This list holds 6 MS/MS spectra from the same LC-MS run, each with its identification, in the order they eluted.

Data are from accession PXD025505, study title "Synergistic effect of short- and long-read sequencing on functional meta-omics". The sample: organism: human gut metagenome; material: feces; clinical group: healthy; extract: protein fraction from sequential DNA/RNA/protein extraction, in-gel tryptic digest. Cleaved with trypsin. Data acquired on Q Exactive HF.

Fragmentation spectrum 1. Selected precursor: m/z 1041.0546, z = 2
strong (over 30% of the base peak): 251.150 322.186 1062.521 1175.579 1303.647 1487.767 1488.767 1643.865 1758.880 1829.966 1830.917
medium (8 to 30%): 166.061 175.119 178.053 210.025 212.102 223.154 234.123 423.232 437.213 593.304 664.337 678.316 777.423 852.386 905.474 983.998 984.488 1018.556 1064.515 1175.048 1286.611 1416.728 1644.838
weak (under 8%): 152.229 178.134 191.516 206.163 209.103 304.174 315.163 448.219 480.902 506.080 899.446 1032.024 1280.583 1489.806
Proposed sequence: LHAN(+0.98)GVAIQLPIGQEDTFR selected as M+1
Estimated confidence: 0.90
Chemical formula: C92H146N26O29; Calculated monoisotopic mass: 2079.0749 Da; Intensity explained: 71%; Backbone bonds with an ion: 13 of 18
Annotated peaks: y1 175.119 | internal HA 209.103 | a2 223.154 | b2 251.150 | b3-H2O 304.174 | b3 322.186 | y3 423.232 | b4 437.213 | b6 593.304 | b7 664.337 | b8 777.423 | y7 852.386 | b9 905.474 | y18(2+) 983.998 | b10 1018.556 | p-NH3(2+) 1032.024 | y9 1062.521 | y11 1303.647 | y12 1416.728 | y13 1487.767 | y13+i 1488.767 | y15 1643.865 | b17 1758.880 | y17 1829.966

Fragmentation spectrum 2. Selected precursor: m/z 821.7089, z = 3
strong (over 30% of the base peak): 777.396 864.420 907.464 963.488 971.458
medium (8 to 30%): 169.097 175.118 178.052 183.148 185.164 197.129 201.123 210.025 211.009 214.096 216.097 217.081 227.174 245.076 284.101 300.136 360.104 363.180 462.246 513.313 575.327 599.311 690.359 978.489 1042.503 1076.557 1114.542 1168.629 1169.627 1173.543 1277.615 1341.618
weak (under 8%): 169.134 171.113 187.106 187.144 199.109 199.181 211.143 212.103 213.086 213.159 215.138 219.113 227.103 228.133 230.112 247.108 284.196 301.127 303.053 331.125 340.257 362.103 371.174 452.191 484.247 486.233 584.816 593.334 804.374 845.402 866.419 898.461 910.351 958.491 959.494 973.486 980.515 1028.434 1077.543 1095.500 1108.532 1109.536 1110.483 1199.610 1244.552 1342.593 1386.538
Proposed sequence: AASSESFGYNEDQIVSSDVIGMR selected as M+1
Estimated confidence: 0.85
Chemical formula: C103H160N28O40S; Calculated monoisotopic mass: 2461.1067 Da; Intensity explained: 29%; Backbone bonds with an ion: 9 of 22
Annotated peaks: y1 175.118 | b3-H2O 212.103 | b3 230.112 | y3 363.180 | y5 575.327 | y6 690.359 | y7 777.396 | y8 864.420 | y9 963.488 | b13 1386.538

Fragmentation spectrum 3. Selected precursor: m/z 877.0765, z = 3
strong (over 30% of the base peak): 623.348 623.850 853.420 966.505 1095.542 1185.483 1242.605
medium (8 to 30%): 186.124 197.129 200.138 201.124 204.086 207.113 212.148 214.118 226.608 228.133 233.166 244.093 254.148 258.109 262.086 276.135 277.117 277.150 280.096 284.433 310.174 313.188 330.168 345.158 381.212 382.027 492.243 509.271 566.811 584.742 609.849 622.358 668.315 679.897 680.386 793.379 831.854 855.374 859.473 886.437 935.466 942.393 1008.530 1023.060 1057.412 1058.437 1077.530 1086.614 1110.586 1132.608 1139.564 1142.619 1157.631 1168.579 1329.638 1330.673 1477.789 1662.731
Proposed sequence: DGSFHPVDSDQLSFEIC(+57.02)AIQAYK selected as M+2
Estimated confidence: 0.99
Chemical formula: C116H171N29O39S; Calculated monoisotopic mass: 2626.2010 Da; Intensity explained: 37%; Backbone bonds with an ion: 13 of 22
Annotated peaks: y2 310.174 | internal AIQ 313.188 | internal IC(+57.02)A 345.158 | y3 381.212 | y4-NH3 492.243 | y4 509.271 | y5 622.358 | y7 853.420 | b8 855.374 | b9 942.393 | y8 966.505 | b10 1057.412 | y9-H2O 1077.530 | y9 1095.542 | b11 1185.483 | y10 1242.605 | y11 1329.638

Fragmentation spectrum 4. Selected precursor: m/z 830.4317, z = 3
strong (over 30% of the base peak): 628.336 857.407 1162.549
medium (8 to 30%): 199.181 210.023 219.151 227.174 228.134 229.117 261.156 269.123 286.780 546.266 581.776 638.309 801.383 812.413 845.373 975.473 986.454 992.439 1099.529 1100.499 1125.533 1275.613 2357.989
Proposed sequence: KAAAMEGADFVALILEGGDPNGVNK selected as M+2
Estimated confidence: 0.90
Chemical formula: C108H175N29O36S; Calculated monoisotopic mass: 2486.2475 Da; Intensity explained: 76%; Backbone bonds with an ion: 10 of 24
Annotated peaks: internal LI-CO 199.181 | internal LI 227.174 | y2 261.156 | internal PNG 269.123 | b11(2+) 546.266 | b12(2+) 581.776 | y6 628.336 | b13(2+) 638.309 | b9 845.373 | y9 857.407 | y10 986.454 | b10 992.439 | y11 1099.529 | b12 1162.549 | b13 1275.613

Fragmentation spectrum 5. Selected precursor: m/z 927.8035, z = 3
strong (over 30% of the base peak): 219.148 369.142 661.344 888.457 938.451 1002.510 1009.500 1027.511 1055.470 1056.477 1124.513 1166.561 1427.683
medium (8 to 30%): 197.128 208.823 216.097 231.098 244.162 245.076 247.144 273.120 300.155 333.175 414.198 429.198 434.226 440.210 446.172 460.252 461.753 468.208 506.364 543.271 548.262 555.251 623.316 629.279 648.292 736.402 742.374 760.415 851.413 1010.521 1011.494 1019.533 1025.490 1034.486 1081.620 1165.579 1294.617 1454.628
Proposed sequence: LADEAELIDKFQELYNGAVINTGEK selected as M+1
Estimated confidence: 0.85
Competing matches: LADEAELIDKFQ(+0.98)ELYNGAVINTGEK - 0.10
A deamidated peptide is hard to tell from a heavier isotope of the unmodified one.
Chemical formula: C123H194N30O43; Calculated monoisotopic mass: 2779.3916 Da; Intensity explained: 32%; Backbone bonds with an ion: 13 of 24
Annotated peaks for the first candidate: internal NTG 273.120 | b3 300.155 | y3 333.175 | b4 429.198 | y4 434.226 | y5 548.262 | b11(2+) 623.316 | b6 629.279 | y6 661.344 | b7 742.374 | y7 760.415 | y9 888.457 | b16-NH3(2+) 938.451 | y10 1002.510 | y18-NH3(2+) 1011.494 | y11 1165.579

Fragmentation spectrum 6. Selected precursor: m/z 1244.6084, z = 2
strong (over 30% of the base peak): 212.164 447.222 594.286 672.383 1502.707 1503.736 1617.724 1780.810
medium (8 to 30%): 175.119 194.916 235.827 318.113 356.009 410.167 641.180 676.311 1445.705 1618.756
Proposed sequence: FDFLAIYDGPSTNSGLIGQVC(+57.02)GR selected as M+1
Estimated confidence: 0.90
Chemical formula: C110H167N29O35S; Calculated monoisotopic mass: 2486.1900 Da; Intensity explained: 41%; Backbone bonds with an ion: 6 of 22
Annotated peaks: y1 175.119 | b3 410.167 | internal DFLA 447.222 | b5 594.286 | y6 676.311 | y14 1445.705 | y17 1780.810